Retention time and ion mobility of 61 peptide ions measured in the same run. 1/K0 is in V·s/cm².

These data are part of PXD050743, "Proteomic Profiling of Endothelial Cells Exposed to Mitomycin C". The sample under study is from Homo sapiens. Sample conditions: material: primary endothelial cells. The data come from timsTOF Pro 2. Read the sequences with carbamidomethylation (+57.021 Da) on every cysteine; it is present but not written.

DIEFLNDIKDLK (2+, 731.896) RT 50.8 min; 1/K0 = 1.031
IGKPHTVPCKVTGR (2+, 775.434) RT 7.7 min; 1/K0 = 1.015
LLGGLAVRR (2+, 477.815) RT 19.8 min; 1/K0 = 0.855
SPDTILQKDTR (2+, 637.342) RT 12.7 min; 1/K0 = 0.928
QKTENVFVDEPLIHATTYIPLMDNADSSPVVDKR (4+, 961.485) RT 54.4 min; 1/K0 = 1.096
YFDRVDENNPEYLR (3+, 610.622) RT 23.6 min; 1/K0 = 0.841
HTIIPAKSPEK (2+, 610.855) RT 9.0 min; 1/K0 = 0.919
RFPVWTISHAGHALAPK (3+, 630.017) RT 28.9 min; 1/K0 = 0.951
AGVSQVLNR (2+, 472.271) RT 15.2 min; 1/K0 = 0.773
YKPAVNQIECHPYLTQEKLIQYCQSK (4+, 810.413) RT 30.8 min; 1/K0 = 1.025
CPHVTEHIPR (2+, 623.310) RT 9.9 min; 1/K0 = 0.925
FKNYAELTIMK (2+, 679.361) RT 30.5 min; 1/K0 = 0.943
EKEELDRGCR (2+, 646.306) RT 5.9 min; 1/K0 = 0.905
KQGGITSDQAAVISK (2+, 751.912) RT 13.0 min; 1/K0 = 1.002
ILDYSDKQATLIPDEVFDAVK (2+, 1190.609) RT 54.8 min; 1/K0 = 1.285
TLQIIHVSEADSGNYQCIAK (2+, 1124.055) RT 33.5 min; 1/K0 = 1.236
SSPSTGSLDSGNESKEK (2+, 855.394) RT 7.4 min; 1/K0 = 1.053
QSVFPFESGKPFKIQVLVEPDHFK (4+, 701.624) RT 52.4 min; 1/K0 = 0.924
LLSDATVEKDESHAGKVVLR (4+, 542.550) RT 20.1 min; 1/K0 = 0.827
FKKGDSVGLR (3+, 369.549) RT 8.3 min; 1/K0 = 0.717
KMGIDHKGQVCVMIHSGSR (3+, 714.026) RT 13.9 min; 1/K0 = 0.955
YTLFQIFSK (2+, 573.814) RT 56.1 min; 1/K0 = 0.867
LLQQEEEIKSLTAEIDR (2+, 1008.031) RT 43.4 min; 1/K0 = 1.212
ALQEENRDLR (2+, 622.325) RT 8.5 min; 1/K0 = 0.930
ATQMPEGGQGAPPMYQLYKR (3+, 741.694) RT 29.3 min; 1/K0 = 0.903
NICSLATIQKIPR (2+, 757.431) RT 30.7 min; 1/K0 = 1.028
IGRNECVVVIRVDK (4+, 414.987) RT 20.3 min; 1/K0 = 0.738
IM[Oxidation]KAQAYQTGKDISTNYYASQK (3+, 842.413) RT 17.7 min; 1/K0 = 1.041
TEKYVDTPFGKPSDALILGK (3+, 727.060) RT 38.6 min; 1/K0 = 0.989
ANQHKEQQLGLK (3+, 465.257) RT 7.6 min; 1/K0 = 0.723
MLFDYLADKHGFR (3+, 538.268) RT 40.7 min; 1/K0 = 0.794
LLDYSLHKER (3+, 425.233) RT 14.8 min; 1/K0 = 0.723
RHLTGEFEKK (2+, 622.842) RT 6.6 min; 1/K0 = 0.919
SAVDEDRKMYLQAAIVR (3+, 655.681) RT 27.6 min; 1/K0 = 0.885
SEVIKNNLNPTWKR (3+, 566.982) RT 17.8 min; 1/K0 = 0.832
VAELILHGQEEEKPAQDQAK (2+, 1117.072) RT 17.6 min; 1/K0 = 1.201
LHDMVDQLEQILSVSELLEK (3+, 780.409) RT 63.1 min; 1/K0 = 0.906
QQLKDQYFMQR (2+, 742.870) RT 18.2 min; 1/K0 = 1.001
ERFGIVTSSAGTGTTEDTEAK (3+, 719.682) RT 20.0 min; 1/K0 = 0.897
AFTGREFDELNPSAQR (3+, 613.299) RT 27.0 min; 1/K0 = 0.825
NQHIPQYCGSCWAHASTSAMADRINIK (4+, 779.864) RT 31.4 min; 1/K0 = 0.985
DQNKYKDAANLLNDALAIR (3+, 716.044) RT 48.4 min; 1/K0 = 0.823
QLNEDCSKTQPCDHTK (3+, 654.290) RT 6.5 min; 1/K0 = 0.871
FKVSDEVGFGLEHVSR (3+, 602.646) RT 34.2 min; 1/K0 = 0.878
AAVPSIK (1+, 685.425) RT 16.7 min; 1/K0 = 0.992
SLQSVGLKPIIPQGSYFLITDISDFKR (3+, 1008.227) RT 59.9 min; 1/K0 = 1.192
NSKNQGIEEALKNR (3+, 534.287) RT 11.6 min; 1/K0 = 0.824
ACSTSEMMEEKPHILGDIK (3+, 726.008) RT 28.9 min; 1/K0 = 0.936
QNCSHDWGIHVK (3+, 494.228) RT 14.6 min; 1/K0 = 0.709
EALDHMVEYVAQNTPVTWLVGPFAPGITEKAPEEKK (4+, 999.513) RT 61.2 min; 1/K0 = 1.050
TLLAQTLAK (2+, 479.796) RT 25.6 min; 1/K0 = 0.817
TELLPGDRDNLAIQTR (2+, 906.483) RT 29.3 min; 1/K0 = 1.096
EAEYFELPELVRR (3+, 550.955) RT 47.2 min; 1/K0 = 0.834
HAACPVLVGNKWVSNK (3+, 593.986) RT 21.0 min; 1/K0 = 0.908
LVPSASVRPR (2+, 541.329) RT 11.9 min; 1/K0 = 0.912
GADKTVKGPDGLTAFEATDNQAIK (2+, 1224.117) RT 28.4 min; 1/K0 = 1.249
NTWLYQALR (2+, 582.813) RT 39.7 min; 1/K0 = 0.882
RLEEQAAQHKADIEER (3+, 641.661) RT 8.4 min; 1/K0 = 0.907
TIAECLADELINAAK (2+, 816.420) RT 58.3 min; 1/K0 = 1.084
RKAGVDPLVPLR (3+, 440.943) RT 21.3 min; 1/K0 = 0.818
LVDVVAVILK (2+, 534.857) RT 57.1 min; 1/K0 = 0.877